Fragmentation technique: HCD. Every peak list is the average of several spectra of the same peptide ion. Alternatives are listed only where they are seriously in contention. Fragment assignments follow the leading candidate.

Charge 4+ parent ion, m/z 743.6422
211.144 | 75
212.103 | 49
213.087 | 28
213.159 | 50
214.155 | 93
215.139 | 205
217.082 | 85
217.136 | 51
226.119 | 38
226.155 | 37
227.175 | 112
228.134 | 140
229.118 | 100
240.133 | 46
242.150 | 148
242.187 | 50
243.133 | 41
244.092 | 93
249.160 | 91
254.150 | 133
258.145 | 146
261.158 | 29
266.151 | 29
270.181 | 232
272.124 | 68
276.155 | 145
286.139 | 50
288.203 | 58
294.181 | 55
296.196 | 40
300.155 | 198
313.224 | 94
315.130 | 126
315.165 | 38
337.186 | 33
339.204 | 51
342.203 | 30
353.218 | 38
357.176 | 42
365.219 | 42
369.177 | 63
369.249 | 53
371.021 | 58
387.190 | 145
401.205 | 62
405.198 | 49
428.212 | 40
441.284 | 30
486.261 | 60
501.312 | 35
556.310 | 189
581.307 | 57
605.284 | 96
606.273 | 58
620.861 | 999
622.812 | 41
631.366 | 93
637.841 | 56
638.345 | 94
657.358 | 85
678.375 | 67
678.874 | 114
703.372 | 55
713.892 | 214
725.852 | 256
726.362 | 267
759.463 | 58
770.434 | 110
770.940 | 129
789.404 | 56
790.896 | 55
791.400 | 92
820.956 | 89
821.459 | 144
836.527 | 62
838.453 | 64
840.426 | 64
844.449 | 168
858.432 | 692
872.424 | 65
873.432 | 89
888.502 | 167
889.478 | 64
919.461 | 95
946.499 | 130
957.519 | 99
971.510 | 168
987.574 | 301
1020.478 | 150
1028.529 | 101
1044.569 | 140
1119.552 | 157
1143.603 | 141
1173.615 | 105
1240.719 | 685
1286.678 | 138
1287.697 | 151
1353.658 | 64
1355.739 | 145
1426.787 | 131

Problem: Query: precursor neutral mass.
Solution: Applying (m/z − 1.00728) × 4 yields 2970.540 Da.

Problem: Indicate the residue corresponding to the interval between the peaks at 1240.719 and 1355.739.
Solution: Subtraction gives 115.020, which matches the residue mass of aspartate (D) (115.027).

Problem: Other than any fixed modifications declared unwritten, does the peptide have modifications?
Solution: No, there is none to report.

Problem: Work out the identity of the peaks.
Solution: y2 at 276.155; y3 at 405.198; y5 at 631.366; y6 at 759.463; y7 at 888.502; y8 at 987.574; y11 at 1240.719; y11(2+) at 620.861; y12 at 1355.739; y12(2+) at 678.375; y13 at 1426.787; y13(2+) at 713.892; y14(2+) at 770.434; y15(2+) at 820.956; b2 at 242.187; b3 at 313.224; b5 at 441.284; b6 at 556.310; b7 at 657.358; b9 at 858.432; b10 at 971.510; b10(2+) at 486.261; b11 at 1028.529; b13(2+) at 622.812; y2-18 at 258.145; y3-18 at 387.190; b3-17 at 296.196; b9-18 at 840.426; internal DP at 213.087; internal TL at 215.139; internal DT at 217.082; internal LL at 227.175; internal NL at 228.134; internal VE at 229.118; internal LE at 243.133; internal AGD at 244.092; internal PGV at 254.150; internal LGD at 286.139; internal LAD at 300.155; internal AAGD at 315.130; internal SNL at 315.165; internal PGVV at 353.218; internal DPGV at 369.177; internal TLAD at 401.205; y14(2+) 13C at 770.940; y15(2+) 13C at 821.459

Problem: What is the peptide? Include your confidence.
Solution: KIAAGDTSNLGDTSTLADPGVVEKLLEEK
Match confidence: firm, 99%

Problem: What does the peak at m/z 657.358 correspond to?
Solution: mz=657.358; ion=b7; description=the first 7 residues (KIAAGDT), charge 1+

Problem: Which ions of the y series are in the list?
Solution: y2, y3, y5, y6, y7, y8, y11, y12, y13, y14 and y15.

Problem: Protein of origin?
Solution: Acetyl-coenzyme A synthetase (acs, P27550), residues 617 to 645.